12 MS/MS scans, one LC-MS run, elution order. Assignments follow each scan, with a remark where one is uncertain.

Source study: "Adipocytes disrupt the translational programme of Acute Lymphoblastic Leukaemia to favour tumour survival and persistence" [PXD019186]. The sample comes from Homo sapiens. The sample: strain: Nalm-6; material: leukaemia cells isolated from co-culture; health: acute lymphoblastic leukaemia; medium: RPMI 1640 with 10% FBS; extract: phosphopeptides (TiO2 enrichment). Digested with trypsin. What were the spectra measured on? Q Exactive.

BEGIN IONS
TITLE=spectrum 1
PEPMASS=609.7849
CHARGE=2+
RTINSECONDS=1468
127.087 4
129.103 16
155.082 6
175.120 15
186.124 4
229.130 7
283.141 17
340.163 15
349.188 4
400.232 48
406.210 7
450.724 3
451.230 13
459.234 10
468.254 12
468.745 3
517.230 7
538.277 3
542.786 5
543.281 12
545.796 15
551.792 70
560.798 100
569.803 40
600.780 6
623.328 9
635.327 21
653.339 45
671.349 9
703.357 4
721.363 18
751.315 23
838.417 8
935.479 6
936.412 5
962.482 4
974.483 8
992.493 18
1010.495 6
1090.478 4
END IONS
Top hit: KGPGQPSS[Phospho]PQR
P(correct): 0.90
Next best: KGPGQPS[Phospho]SPQR (confidence 0.05)
Positional isomers that this scan does not fully resolve.
Molecular formula: C47H80N17O19P; Monoisotopic mass: 1217.5554 Da; Protein match: CD2 antigen cytoplasmic tail-binding protein 2 (CD2BP2, O95400); Organism: Homo sapiens
Marked peaks, taking the likeliest candidate: 127.087 int. GP-CO, 155.082 int. GP, 175.120 y1, 186.124 b2, 283.141 int. PGQ, 340.163 int. GPGQ, 400.232 y3, 451.230 b5-NH3, 468.254 b5, 517.230 y9++, 560.798 p-H3PO4++, 600.780 p-H2O++, 635.327 b7-NH3, 653.339 y6-H3PO4, 721.363 b8-H3PO4, 751.315 y6, 838.417 y8-H3PO4, 935.479 y9-H3PO4, 936.412 y8, 992.493 y10-H3PO4, 1090.478 y10

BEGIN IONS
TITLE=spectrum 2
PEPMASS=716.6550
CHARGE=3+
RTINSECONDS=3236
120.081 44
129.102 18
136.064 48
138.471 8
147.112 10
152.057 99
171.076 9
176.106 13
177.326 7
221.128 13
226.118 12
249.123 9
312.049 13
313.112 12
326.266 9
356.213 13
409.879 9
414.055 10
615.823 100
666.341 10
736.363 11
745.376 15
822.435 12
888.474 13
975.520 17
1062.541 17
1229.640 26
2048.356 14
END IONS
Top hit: FTS[Phospho]QDASTPASSELNKQEK
P(correct): 0.70
Next best: FTSQDAS[Phospho]TPASSELNKQEK (confidence 0.15)
Positional isomers that this scan does not fully resolve.
Protein match: Claspin (CLSPN, Q9HAW4); Organism: Homo sapiens
Marked peaks, taking the likeliest candidate: 120.081 F immonium, 129.102 y1-H2O, 147.112 y1, 221.128 a2, 249.123 b2, 615.823 y11++, 666.341 y12++, 745.376 y14++, 888.474 y7, 1062.541 y9

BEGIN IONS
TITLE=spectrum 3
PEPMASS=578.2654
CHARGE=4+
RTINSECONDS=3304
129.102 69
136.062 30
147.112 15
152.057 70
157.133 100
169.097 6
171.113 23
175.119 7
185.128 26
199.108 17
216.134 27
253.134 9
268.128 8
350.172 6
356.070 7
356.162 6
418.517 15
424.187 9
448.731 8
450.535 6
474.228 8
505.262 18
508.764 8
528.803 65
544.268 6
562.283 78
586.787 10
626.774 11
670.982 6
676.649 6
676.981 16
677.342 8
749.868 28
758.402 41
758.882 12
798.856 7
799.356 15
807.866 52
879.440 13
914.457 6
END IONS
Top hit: ALPTSKPEGS[Phospho]LHSS[Phospho]PVGPSSSK
P(correct): 0.55
Next best: ALPTSKPEGS[Phospho]LHS[Phospho]SPVGPSSSK (confidence 0.10); ALPTS[Phospho]KPEGSLHSS[Phospho]PVGPSSSK (confidence 0.05); ALPTSKPEGSLHS[Phospho]S[Phospho]PVGPSSSK (confidence 0.05)
Positional isomers that this scan does not fully resolve.
Marked peaks, taking the likeliest candidate: 129.102 y1-H2O, 147.112 y1, 157.133 a2, 171.113 int. PT-CO, 185.128 b2, 199.108 int. PT, 216.134 y2-H2O, 253.134 y5++, 505.262 y5, 544.268 y6-H2O, 562.283 y6, 758.402 y8, 807.866 y16-H3PO4++, 914.457 y10-H3PO4

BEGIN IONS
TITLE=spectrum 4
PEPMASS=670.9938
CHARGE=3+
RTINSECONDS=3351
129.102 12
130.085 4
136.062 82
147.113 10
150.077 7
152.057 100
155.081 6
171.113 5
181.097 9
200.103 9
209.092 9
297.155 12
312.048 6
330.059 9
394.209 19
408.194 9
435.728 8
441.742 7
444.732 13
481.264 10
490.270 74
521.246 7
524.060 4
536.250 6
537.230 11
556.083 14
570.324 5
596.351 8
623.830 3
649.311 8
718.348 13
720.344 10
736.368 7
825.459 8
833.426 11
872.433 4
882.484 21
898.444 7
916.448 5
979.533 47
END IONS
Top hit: QPAQELS[Phospho]PTPGGTAHQALK
P(correct): 0.90
Next best: QPAQELSPT[Phospho]PGGTAHQALK (confidence 0.05)
Positional isomers that this scan does not fully resolve.
Molecular formula: C83H136N25O31P; Monoisotopic mass: 2009.9572 Da; Protein match: Centrosomal protein of 131 kDa (CEP131, Q9UPN4); Organism: Homo sapiens
Marked peaks, taking the likeliest candidate: 129.102 y1-H2O, 130.085 y1-NH3, 147.113 y1, 155.081 int. PG, 200.103 int. AQ, 209.092 b2-NH3, 297.155 b3, 441.742 y9++, 481.264 y10-H2O++, 490.270 y10++, 521.246 int. PGGTAH, 536.250 b5-H2O, 537.230 b5-NH3, 596.351 y5, 623.830 y13-H3PO4++, 736.368 b7-H3PO4, 825.459 y8, 882.484 y9, 979.533 y10

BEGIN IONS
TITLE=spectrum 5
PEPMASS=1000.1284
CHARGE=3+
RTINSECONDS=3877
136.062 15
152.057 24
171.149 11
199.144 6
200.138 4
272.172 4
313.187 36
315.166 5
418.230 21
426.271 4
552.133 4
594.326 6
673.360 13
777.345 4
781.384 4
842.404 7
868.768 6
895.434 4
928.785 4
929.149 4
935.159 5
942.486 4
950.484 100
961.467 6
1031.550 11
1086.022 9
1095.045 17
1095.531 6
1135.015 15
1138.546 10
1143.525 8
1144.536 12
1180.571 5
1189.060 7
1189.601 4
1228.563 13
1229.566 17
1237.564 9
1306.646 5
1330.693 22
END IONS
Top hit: VVNITS[Phospho]PGHDASSRS[Phospho]PTTTASVSATAAPR
P(correct): 0.40
Next best: VVNITS[Phospho]PGHDASS[Phospho]RSPTTTASVSATAAPR (confidence 0.05); VVNITSPGHDASS[Phospho]RS[Phospho]PTTTASVSATAAPR (confidence 0.05); VVNITS[Phospho]PGHDAS[Phospho]SRSPTTTASVSATAAPR (confidence 0.05)
Positional isomers that this scan does not fully resolve.
Marked peaks, taking the likeliest candidate: 171.149 a2, 199.144 b2, 272.172 y2, 313.187 b3, 315.166 int. ATAA, 426.271 b4, 673.360 y7, 1031.550 y11, 1330.693 y14

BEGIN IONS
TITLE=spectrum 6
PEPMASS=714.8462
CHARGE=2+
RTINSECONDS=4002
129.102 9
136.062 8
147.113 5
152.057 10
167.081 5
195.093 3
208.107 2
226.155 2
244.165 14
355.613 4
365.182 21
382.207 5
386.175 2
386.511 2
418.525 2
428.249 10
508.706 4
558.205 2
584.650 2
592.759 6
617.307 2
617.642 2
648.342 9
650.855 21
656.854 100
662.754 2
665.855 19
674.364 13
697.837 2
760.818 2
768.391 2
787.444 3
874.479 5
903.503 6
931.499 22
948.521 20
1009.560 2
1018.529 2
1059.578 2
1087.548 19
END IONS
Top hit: RFIQELSGSS[Phospho]PK
P(correct): 0.98
Molecular formula: C59H98N17O22P; Monoisotopic mass: 1427.6810 Da; Protein match: Transcription factor AP-4 (TFAP4, Q01664); Organism: Homo sapiens
Marked peaks: 129.102 y1-H2O, 147.113 y1, 226.155 y2-H2O, 244.165 y2, 665.855 p-H3PO4++, 674.364 b5, 787.444 b6, 874.479 b7, 903.503 a8, 931.499 b8, 1018.529 b9, 1087.548 b10-H3PO4

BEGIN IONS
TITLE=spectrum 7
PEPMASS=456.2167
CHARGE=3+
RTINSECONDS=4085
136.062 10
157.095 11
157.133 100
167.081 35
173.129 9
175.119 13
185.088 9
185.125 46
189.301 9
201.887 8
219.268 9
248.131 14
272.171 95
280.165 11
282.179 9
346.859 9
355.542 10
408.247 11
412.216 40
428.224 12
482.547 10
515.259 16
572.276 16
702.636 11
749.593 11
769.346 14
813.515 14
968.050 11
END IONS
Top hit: ALPSLNTGSSS[Phospho]PR
P(correct): 0.75
Next best: ALPSLNTGSS[Phospho]SPR (confidence 0.15); ALPSLNTGS[Phospho]SSPR (confidence 0.05)
Positional isomers that this scan does not fully resolve.
Protein match: TRAF-type zinc finger domain-containing protein 1 (TRAFD1, O14545); Organism: Homo sapiens
Marked peaks, taking the likeliest candidate: 157.133 a2, 175.119 y1, 185.125 b2, 272.171 y2, 282.179 b3, 412.216 int. PSLN, 428.224 y4-H3PO4, 515.259 y5-H3PO4, 572.276 y6-H3PO4

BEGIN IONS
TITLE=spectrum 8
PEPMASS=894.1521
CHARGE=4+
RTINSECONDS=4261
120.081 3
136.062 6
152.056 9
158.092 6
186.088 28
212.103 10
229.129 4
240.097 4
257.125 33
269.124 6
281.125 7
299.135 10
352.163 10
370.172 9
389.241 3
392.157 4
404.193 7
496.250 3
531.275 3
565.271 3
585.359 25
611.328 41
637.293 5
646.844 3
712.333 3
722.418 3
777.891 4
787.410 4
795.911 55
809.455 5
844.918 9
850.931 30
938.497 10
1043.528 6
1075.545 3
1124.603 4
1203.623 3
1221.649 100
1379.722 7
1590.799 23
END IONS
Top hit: NAAFGQSGGAGSDSNS[Phospho]PGNVQPNSAPSVESHPVLEK
P(correct): 0.55
Next best: NAAFGQS[Phospho]GGAGSDSNSPGNVQPNSAPSVESHPVLEK (confidence 0.10); NAAFGQSGGAGSDS[Phospho]NSPGNVQPNSAPSVESHPVLEK (confidence 0.10); NAAFGQSGGAGS[Phospho]DSNSPGNVQPNSAPSVESHPVLEK (confidence 0.10)
Positional isomers that this scan does not fully resolve.
Protein match: YTH domain-containing family protein 1 (YTHDF1, Q9BYJ9); Organism: Homo sapiens
Marked peaks, taking the likeliest candidate: 120.081 F immonium, 158.092 a2, 186.088 b2, 212.103 int. PN, 229.129 a3, 240.097 b3-NH3, 257.125 b3, 269.124 int. PGN, 281.125 int. PNS-H2O, 299.135 int. PNS, 370.172 int. PNSA, 389.241 y3, 404.193 b4, 496.250 int. PGNVQ, 585.359 y5, 611.328 y11++, 637.293 int. PSVESH, 646.844 y12++, 722.418 y6, 787.410 y15-NH3++, 795.911 y15++, 809.455 y7, 850.931 y16-H2O++, 938.497 y8, 1043.528 y20++, 1124.603 y10, 1203.623 y11-H2O, 1221.649 y11, 1379.722 y13, 1590.799 y15

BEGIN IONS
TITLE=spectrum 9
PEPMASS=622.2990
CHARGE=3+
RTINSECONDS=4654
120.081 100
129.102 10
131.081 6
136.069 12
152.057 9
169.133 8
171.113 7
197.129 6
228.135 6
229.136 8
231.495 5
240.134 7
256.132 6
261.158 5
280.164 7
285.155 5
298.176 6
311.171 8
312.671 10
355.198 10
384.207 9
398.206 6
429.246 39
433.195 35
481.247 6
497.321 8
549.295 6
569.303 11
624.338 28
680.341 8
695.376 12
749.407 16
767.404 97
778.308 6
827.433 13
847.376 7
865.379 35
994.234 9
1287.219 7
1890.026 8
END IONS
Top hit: ASPVTSPAAAFPTAS[Phospho]PANK
P(correct): 0.90
Molecular formula: C79H126N21O29P; Monoisotopic mass: 1863.8768 Da; Protein match: Bromodomain adjacent to zinc finger domain protein 2A (BAZ2A, Q9UIF9); Organism: Homo sapiens
Marked peaks: 120.081 F immonium, 129.102 y1-H2O, 131.081 y2++, 169.133 int. PV-CO, 197.129 int. PV, 228.135 a3, 240.134 int. PAA, 256.132 b3, 261.158 y2, 280.164 int. PVT-H2O, 285.155 y6-H3PO4++, 298.176 int. PVT, 311.171 int. PAAA, 355.198 b4, 384.207 y8-H3PO4++, 429.246 y4, 433.195 y8++, 569.303 y6-H3PO4, 767.404 y8-H3PO4, 847.376 y8-H2O, 865.379 y8

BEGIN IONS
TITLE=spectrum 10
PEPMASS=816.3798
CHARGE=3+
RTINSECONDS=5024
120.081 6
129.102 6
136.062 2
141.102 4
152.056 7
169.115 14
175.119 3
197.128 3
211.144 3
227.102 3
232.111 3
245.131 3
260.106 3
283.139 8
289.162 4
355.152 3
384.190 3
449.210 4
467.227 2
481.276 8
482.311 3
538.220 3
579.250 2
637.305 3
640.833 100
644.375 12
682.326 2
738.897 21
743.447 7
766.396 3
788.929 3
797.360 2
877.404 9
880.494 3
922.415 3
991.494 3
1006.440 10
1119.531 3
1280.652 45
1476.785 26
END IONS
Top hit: S[Phospho]VNTTEC[Carbamidomethyl]VPVPSSEHVAEIVGR
P(correct): 0.80
Next best: SVNT[Phospho]TEC[Carbamidomethyl]VPVPSSEHVAEIVGR (confidence 0.05); SVNTT[Phospho]EC[Carbamidomethyl]VPVPSSEHVAEIVGR (confidence 0.05)
Positional isomers that this scan does not fully resolve.
Protein match: RNA-binding E3 ubiquitin-protein ligase MEX3C (MEX3C, Q5U5Q3); Organism: Homo sapiens
Marked peaks, taking the likeliest candidate: 175.119 y1, 197.128 int. VP, 232.111 int. C[Carbamidomethyl]V-CO, 260.106 int. C[Carbamidomethyl]V, 283.139 b3-H3PO4, 384.190 b4-H3PO4, 640.833 y12++, 644.375 y6, 738.897 y14++, 743.447 y7, 880.494 y8, 1280.652 y12, 1476.785 y14

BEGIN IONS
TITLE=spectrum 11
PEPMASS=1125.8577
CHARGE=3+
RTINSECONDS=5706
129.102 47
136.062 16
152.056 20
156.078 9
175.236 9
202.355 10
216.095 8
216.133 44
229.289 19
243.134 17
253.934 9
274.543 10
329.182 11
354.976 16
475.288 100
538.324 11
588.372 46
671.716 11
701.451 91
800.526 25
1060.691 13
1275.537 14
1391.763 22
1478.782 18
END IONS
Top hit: LESKPSNGDSSSINQS[Phospho]ADSGGTDNFVLISQLK
P(correct): 0.10
Next best: LESKPS[Phospho]NGDSSSINQSADSGGTDNFVLISQLK (confidence 0.10); LESKPSNGDS[Phospho]SSINQSADSGGTDNFVLISQLK (confidence 0.10); LESKPSNGDSS[Phospho]SINQSADSGGTDNFVLISQLK (confidence 0.10)
Positional isomers that this scan does not fully resolve.
Marked peaks, taking the likeliest candidate: 129.102 y1-H2O, 216.133 int. SK, 243.134 b2, 329.182 int. ISQ, 475.288 y4, 588.372 y5, 701.451 y6, 800.526 y7, 1391.763 y13, 1478.782 y14

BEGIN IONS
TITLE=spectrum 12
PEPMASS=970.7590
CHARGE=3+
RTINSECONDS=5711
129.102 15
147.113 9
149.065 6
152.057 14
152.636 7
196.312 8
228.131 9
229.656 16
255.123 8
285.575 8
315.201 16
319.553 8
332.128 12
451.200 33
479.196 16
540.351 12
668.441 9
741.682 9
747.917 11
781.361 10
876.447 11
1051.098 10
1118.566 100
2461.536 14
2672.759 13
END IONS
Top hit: SPM[Oxidation]FPALGEASS[Phospho]DDDLFQS[Phospho]AKPKPAK
P(correct): 0.25
Next best: SPM[Oxidation]FPALGEAS[Phospho]SDDDLFQS[Phospho]AKPKPAK (confidence 0.25); SPM[Oxidation]FPALGEAS[Phospho]S[Phospho]DDDLFQSAKPKPAK (confidence 0.10)
Positional isomers that this scan does not fully resolve.
Marked peaks, taking the likeliest candidate: 129.102 y1-H2O, 147.113 y1, 315.201 y3, 332.128 b3, 451.200 a4, 479.196 b4, 540.351 y5, 668.441 y6